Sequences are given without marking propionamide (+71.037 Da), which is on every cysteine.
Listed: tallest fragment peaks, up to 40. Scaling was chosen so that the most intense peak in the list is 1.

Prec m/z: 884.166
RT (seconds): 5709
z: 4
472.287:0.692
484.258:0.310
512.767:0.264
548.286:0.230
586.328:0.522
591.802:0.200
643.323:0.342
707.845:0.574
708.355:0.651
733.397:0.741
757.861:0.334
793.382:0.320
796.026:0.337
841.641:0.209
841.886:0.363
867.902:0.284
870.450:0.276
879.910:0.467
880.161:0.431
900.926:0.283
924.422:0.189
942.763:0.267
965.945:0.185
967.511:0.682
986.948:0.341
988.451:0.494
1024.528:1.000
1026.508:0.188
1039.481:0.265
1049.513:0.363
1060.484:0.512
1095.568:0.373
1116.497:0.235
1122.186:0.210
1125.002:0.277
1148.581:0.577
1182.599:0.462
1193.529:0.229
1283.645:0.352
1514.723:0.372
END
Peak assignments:
  472.29 y4
  586.33 y5 +N
  733.40 y6 +F
  870.45 y7 +H
  967.51 y8 +P
  484.26 y8++
  1024.53 y9 +G
  512.77 y9++
  1095.57 y10 +A
  548.29 y10++
  1182.60 y11 +S
  591.80 y11++
  1283.65 y12 +T
  1514.72 y14 +GC
  757.86 y14++
  793.38 y15++ +A
  900.93 y17++ +NT
  986.95 y19++ +GD
  1060.48 y20++ +F
  1125.00 y21++ +E
  1193.53 y22++ +H
  796.03 y22+++
  942.76 y26+++
  988.45 y27+++ +H
  841.64 y31++++
  1049.51 b10
  1148.58 b11 +V
  643.32 b12++ +H
  707.85 b13++ +E
  924.42 b17++
  1116.50 y21-NH3++
  965.95 b18-H2O++
  879.91 p-NH3++++
  841.89 y31++++ M+1
  880.16 p-NH3++++ M+1
Peptide candidates:
* GLTEGLHGFHVHEFGDNTAGCTSAGPHFNPLSR, probability 0.99
PTMs: only the fixed ones
Elemental formula: C154H225N47O48S
Calculated mass: 3532.6331 Da
Share of listed intensity explained: 90%
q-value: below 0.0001
Precursor neutral mass: 3532.635 Da
Order not shown by the fragments: G1-L2, T3-L6, G8-H10, G15-D16, G20-C21, P30-R33

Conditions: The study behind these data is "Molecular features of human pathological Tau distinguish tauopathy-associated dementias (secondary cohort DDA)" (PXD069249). Sampled organism(s): Homo sapiens. Sample details: material: brain tissue, Brodmann area 39; extract: sarkosyl-insoluble fraction; clinical group: progressive supranuclear palsy. The enzyme used for digestion was trypsin. Acquisition: HCD on Q Exactive HF.